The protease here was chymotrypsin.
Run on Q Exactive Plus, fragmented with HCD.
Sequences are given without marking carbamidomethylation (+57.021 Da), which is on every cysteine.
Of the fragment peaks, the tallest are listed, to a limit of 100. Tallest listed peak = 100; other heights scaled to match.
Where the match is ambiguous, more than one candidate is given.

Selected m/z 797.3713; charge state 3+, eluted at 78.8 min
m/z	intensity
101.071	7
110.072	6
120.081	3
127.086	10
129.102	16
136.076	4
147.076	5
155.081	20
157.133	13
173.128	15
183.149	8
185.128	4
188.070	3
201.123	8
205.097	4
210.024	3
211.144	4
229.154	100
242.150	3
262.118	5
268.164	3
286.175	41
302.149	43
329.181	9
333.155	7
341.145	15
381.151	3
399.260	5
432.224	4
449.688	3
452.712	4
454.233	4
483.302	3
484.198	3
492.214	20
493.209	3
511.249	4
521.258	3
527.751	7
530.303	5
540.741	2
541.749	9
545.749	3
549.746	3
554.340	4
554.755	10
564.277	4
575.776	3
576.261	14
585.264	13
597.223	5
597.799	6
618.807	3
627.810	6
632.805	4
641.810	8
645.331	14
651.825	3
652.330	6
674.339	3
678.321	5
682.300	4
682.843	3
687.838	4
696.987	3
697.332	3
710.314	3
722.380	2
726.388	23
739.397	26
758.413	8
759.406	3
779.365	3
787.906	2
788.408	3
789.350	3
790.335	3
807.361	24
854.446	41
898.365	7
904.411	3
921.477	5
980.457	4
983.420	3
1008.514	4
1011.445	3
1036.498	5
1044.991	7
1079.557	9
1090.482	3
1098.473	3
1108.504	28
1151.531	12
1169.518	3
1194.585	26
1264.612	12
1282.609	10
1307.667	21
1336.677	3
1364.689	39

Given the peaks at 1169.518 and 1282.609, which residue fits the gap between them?
A difference of 113.091 is observed; it matches leucine or isoleucine (L/I), residue mass 113.084.

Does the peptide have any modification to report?
Negative.

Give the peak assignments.
ion	m/z
imm. H	110.07
a2+	157.13
b2+	185.13
y1+	205.10
y2+	302.15
int NEP	341.15
int EHN	381.15
y7++	449.69
b8++	492.21
b9++	541.75
y9-H2O++	545.75
y9++	554.76
int PLSEH	564.28
b10-H2O++	576.26
b10++	585.26
b11-H2O++	632.81
b11++	641.81
int PLSEHN	678.32
y5+	682.30
y7+	898.37
b17++	980.46
b8+	983.42
y8+	1011.45
b18++	1044.99
y9-H2O+	1090.48
y9+	1108.50
b10+	1169.52
b11+	1282.61

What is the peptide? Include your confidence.
ALKCEEHDVSLPLSEHNEPW
Probability correct: 99%

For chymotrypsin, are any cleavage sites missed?
It contains 2, located after L2 and L13.

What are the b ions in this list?
b2, b8, b9, b10, b11, b17 and b18.

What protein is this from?
Ganglioside-induced differentiation-associated protein 1 (GDAP1, Q8TB36), residues 48 to 67.

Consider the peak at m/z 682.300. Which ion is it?
The ion y5+ gives the peak at m/z 682.300; it corresponds to the last 5 residues (HNEPW), charge 1+.